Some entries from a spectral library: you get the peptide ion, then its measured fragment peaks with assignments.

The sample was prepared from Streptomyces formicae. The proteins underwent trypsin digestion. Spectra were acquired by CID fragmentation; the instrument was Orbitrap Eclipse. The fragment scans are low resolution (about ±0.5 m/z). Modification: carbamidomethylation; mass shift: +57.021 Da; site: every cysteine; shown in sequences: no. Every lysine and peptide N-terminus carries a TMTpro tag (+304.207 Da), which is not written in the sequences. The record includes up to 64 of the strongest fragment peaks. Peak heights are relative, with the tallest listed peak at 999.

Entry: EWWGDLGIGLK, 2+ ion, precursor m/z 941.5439
<peaks>
    434.2:137 [b1]
    451.3:218 [y1]
    525.3:45
    564.4:84 [y2]
    620.3:136 [b2]
    621.4:300 [y3]
    679.4:111
    680.4:43
    734.5:57 [y4]
    778.4:68 [a3]
    791.6:174 [y5]
    806.4:134 [b3]
    820.3:48
    829.4:47
    863.4:59 [b4]
    867.9:49
    880.4:45
    880.9:90
    883.4:66
    886.5:46
    888.9:97
    889.4:51
    904.6:408 [y6]
    905.5:96 [y6+i]
    906.8:999
    915.5:45
    923.4:52
    923.9:51
    926.1:44
    932.4:46 [p-18^2]
    978.4:434 [b5]
    979.4:119 [b5+i]
    989.5:51
    1019.7:53 [y7]
    1076.6:203 [y8]
    1077.6:47 [y8+i]
    1091.5:185 [b6]
    1092.4:43 [b6+i]
    1106.0:50
    1148.5:139 [b7]
    1149.0:65
    1149.6:180
    1150.1:57
    1156.0:43
    1186.5:63
    1261.6:343 [b8]
    1262.7:262 [y9]
    1263.7:57 [y9+i]
    1318.6:84 [b9]
    1398.6:43
    1431.7:185 [b10]
    1432.7:89 [b10+i]
    1448.8:203 [y10]
    1449.9:85 [y10+i]
    1652.8:47
    1720.8:69
    1721.9:270
    1722.9:117
    1723.9:46
    1724.9:153
    1725.9:117
    1726.9:162
    1727.8:182
    1728.9:78
</peaks>
Certainty: 0.90